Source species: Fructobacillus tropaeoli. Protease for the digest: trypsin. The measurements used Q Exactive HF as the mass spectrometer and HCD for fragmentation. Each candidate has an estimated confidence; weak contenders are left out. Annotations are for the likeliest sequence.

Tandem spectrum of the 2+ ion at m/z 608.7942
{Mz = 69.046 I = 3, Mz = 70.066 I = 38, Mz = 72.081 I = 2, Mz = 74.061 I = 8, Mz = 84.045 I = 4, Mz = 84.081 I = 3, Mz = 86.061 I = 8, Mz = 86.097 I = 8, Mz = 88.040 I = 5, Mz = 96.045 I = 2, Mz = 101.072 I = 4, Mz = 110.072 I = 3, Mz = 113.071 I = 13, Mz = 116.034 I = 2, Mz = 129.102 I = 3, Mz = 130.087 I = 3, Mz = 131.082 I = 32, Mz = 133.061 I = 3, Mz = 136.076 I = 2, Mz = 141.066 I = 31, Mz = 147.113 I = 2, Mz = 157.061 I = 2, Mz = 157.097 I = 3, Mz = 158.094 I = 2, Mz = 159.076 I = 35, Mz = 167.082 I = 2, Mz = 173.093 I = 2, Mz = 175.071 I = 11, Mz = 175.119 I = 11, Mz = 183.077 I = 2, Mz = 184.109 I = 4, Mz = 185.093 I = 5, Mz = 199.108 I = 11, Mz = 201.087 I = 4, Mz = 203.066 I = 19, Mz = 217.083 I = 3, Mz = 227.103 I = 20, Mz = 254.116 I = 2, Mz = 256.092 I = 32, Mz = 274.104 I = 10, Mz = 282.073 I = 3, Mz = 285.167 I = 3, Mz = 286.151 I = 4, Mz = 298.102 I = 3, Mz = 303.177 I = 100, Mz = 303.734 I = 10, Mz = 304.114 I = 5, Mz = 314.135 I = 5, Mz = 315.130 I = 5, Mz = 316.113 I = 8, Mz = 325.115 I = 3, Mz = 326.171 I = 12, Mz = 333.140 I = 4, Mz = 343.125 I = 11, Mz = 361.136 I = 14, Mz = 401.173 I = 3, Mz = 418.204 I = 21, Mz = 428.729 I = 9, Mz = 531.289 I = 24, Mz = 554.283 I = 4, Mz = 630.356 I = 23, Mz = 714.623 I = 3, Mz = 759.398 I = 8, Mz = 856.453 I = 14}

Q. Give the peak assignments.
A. 175.119 (y1 +R), 303.177 (y2 +Q), 418.204 (y3 +D), 531.289 (y4 +I), 630.356 (y5 +V), 759.398 (y6 +E), 856.453 (y7 +P), 428.729 (y7++), 159.076 (b2 +GT), 274.104 (b3 +D), 361.136 (b4 +S), 158.094 (y1-NH3), 285.167 (y2-H2O), 286.151 (y2-NH3), 401.173 (y3-NH3), 141.066 (b2-H2O), 256.092 (b3-H2O), 343.125 (b4-H2O), 131.082 (a2), 333.140 (a4), 157.097 (int. SP-CO), 167.082 (int. SP-H2O), 175.071 (int. DS-CO), 185.093 (int. SP), 199.108 (int. PE-CO), 203.066 (int. DS), 217.083 (int. TD), 227.103 (int. PE), 304.114 (int. TDS), 314.135 (int. SPE), 326.171 (int. PEV), 554.283 (int. PEVID), 70.066 (immonium P), 72.081 (immonium V), 74.061 (immonium T), 84.045 (immonium E-H2O), 86.097 (immonium L/I), 88.040 (immonium D), 101.072 (immonium Q)

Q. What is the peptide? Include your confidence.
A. GTDSPEVIDQR
Estimated confidence: very high

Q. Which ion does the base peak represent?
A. The peak at m/z 303.177 belongs to y2, i.e. the last 2 residues (QR), charge 1+.

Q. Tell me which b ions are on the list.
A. b2, b3 and b4.